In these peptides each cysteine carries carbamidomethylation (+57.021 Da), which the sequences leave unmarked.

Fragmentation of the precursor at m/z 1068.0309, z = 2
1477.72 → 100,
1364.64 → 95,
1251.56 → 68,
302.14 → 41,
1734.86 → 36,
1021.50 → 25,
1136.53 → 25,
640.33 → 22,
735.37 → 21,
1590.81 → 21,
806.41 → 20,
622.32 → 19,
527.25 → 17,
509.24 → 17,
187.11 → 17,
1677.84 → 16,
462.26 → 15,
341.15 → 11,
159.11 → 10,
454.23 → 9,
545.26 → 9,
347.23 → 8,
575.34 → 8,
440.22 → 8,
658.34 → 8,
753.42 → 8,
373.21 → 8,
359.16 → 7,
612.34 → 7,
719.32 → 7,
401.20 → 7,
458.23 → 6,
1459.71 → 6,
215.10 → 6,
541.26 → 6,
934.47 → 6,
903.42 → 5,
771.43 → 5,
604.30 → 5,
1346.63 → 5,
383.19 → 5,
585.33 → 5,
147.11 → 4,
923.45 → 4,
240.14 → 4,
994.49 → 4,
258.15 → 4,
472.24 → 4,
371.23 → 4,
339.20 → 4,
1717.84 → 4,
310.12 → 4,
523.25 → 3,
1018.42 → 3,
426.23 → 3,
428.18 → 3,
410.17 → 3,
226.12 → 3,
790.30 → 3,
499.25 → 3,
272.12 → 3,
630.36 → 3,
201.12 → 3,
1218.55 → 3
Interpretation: SVDVGSIILDDSQACIDSIK
Assignment confidence: 99%
Could also be: n/a
Modified residues: only the fixed ones
Monoisotopic mass: 2134.0464 Da
Precursor error: +0.4 ppm
Matched intensity: 83%
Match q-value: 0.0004
Taxon: Enterobacter cloacae
Assigned peaks: 147.11 = y(1); 159.11 = a(2); 187.11 = b(2); 201.12 = internal SI; 215.10 = internal VD; 240.14 = internal GSI-H2O; 258.15 = internal GSI; 272.12 = internal DVG; 302.14 = b(3); 347.23 = y(3); 359.16 = internal DVGS; 371.23 = internal GSII; 373.21 = a(4); 383.19 = b(4)-H2O; 401.20 = b(4); 440.22 = b(5)-H2O; 458.23 = b(5); 462.26 = y(4); 527.25 = b(6)-H2O; 545.26 = b(6); 575.34 = y(5); 640.33 = b(7)-H2O; 658.34 = b(7); 735.37 = y(6); 753.42 = b(8)-H2O; 771.43 = b(8); 806.41 = y(7); 934.47 = y(8); 1021.50 = y(9); 1136.53 = y(10); 1251.56 = y(11); 1346.63 = y(12)-H2O; 1364.64 = y(12); 1459.71 = y(13)-H2O; 1477.72 = y(13); 1590.81 = y(14); 1677.84 = y(15); 1717.84 = y(16)-NH3; 1734.86 = y(16)

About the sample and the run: Source organism: Enterobacter cloacae. Conditions of this sample: strain: ATCC 23355; material: cell lysate; extract: streptavidin enrichment of click-labelled proteins. For digestion, trypsin was used. The mass spectrometer was Q Exactive Plus. Fragment peaks have been charge-reduced to 1+ wherever their charge could be determined.